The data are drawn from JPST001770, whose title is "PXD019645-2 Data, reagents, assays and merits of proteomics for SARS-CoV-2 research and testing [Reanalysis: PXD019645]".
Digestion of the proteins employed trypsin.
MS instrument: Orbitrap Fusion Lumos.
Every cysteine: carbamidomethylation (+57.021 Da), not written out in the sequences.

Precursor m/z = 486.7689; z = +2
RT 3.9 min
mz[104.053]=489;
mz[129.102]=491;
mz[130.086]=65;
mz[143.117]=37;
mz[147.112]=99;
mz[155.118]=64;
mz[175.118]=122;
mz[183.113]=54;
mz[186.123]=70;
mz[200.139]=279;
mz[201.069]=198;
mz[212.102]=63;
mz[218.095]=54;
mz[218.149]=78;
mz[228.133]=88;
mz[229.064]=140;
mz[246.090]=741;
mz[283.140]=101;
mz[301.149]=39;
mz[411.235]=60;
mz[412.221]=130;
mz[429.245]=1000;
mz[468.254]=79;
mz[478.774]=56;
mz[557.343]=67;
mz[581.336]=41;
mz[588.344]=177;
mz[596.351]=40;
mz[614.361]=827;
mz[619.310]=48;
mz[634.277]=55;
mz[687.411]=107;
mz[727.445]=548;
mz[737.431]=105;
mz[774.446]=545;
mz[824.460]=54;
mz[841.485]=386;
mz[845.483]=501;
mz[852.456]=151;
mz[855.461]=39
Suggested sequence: MNIGKPNAK (prob. 99%)
Molecular formula: C41H73N13O12S
Precursor mass error: +1.0 ppm
Explained intensity: 70%
Bond coverage: 7 of 8
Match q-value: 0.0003
Observed mass: 971.523 Da
Residues whose order the peaks leave open: P6-N7
Annotated peaks: immonium M at 104.05 | y1-H2O+ at 129.10 | y1-NH3+ at 130.09 | y1+ at 147.11 | internal GK at 186.12 | y2-H2O+ at 200.14 | internal PN at 212.10 | a2+ at 218.10 | y2+ at 218.15 | internal NI at 228.13 | b2-NH3+ at 229.06 | b2+ at 246.09 | internal PNA at 283.14 | y4-H2O+ at 411.24 | y4-NH3+ at 412.22 | y4+ at 429.25 | y5+ at 557.34 | y6+ at 614.36 | y7+ at 727.45 | y8-NH3+ at 824.46 | y8+ at 841.49